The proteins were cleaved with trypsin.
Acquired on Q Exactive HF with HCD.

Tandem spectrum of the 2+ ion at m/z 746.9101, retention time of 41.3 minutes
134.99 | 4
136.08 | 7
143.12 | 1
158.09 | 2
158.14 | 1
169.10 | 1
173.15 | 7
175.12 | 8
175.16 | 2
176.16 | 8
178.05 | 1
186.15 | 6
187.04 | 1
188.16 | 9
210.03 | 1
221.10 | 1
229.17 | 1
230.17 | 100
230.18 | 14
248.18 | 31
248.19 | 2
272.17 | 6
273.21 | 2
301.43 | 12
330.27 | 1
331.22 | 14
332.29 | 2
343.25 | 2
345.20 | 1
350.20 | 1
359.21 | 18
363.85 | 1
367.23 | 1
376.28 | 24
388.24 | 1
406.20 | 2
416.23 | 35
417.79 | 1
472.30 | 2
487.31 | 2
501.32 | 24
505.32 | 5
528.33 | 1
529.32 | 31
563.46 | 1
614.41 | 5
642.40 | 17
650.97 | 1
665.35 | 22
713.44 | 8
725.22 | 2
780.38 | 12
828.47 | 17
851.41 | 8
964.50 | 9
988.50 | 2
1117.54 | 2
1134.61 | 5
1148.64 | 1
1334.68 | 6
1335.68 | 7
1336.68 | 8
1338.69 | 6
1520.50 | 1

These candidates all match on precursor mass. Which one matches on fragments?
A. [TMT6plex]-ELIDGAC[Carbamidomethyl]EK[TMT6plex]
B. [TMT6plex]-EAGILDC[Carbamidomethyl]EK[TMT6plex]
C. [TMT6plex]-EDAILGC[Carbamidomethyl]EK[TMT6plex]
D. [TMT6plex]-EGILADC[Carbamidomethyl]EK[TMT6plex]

Which one? D, [TMT6plex]-EGILADC[Carbamidomethyl]EK[TMT6plex]. Counting the matched b and y ions gives 9 for A, 10 for B, 8 for C and 15 for D.

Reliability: very high
Interpreted peaks: y1 = 376.28 | y2 = 505.32 | y3 = 665.35 | y4 = 780.38 | y5 = 851.41 | y6 = 964.50 | y8 = 1134.61 | b1 = 359.21 | b2 = 416.23 | b3 = 529.32 | b4 = 642.40 | b5 = 713.44 | b6 = 828.47 | b7 = 988.50 | b8 = 1117.54 | y2-18 = 487.31 | a1 = 331.22 | a2 = 388.24 | a3 = 501.32 | a4 = 614.41 | intact tag = 230.17